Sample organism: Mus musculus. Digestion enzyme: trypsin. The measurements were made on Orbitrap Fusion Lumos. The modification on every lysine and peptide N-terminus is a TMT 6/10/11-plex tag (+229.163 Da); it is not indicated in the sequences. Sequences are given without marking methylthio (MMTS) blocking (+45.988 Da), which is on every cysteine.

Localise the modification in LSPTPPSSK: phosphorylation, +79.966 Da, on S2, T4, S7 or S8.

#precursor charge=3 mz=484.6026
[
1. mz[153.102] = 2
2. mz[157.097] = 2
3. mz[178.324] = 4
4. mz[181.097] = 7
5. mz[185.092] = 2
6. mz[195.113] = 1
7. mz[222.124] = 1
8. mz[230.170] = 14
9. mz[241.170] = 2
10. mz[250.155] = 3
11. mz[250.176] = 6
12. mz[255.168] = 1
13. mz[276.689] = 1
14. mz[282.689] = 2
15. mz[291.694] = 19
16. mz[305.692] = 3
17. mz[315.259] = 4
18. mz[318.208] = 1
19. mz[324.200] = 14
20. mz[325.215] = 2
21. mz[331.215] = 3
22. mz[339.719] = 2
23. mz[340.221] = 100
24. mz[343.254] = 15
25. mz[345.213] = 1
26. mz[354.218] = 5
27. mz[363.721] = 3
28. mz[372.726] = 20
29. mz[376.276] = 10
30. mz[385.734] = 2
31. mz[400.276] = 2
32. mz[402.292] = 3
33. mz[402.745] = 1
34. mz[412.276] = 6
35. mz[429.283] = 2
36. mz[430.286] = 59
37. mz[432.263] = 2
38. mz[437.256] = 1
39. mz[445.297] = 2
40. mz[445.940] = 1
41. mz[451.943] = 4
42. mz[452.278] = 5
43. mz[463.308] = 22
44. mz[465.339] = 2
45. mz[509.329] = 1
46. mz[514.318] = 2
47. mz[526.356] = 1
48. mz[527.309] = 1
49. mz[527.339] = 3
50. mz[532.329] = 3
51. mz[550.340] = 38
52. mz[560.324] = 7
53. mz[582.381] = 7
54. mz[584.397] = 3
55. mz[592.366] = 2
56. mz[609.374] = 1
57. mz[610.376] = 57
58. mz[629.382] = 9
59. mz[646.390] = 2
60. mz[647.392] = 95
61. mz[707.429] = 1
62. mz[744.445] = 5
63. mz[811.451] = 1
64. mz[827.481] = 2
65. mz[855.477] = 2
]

It sits on T4: LSPT[+79.9663]PPSSK. b2 at 430.286 and b3 at 527.339: consistent with T4, not with S2. The signal assigned to y5(2+) at 372.726, y3 at 550.340 and y4 at 647.392 is compatible with T4 and not with S7. The evidence from y2 at 463.308, y3 at 550.340 and y4 at 647.392 fits T4 and not S8.

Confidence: 0.98
Peak identities: 157.097 internal SP-CO; 185.092 internal SP; 195.113 internal PP; 230.170 whole tag; 315.259 a1; 324.200 y4(2+); 343.254 b1; 363.721 y5-H2O(2+); 372.726 y5(2+); 376.276 y1; 402.292 a2; 412.276 b2-H2O; 430.286 b2; 445.297 y2-H2O; 451.943 precursor-H3PO4(3+); 452.278 precursor-H3PO4(3+) 13C; 463.308 y2; 509.329 b3-H2O; 527.339 b3; 532.329 y3-H2O; 550.340 y3; 610.376 b4-H3PO4; 629.382 y4-H2O; 647.392 y4; 707.429 b5-H3PO4; 744.445 y5; 827.481 y6-H3PO4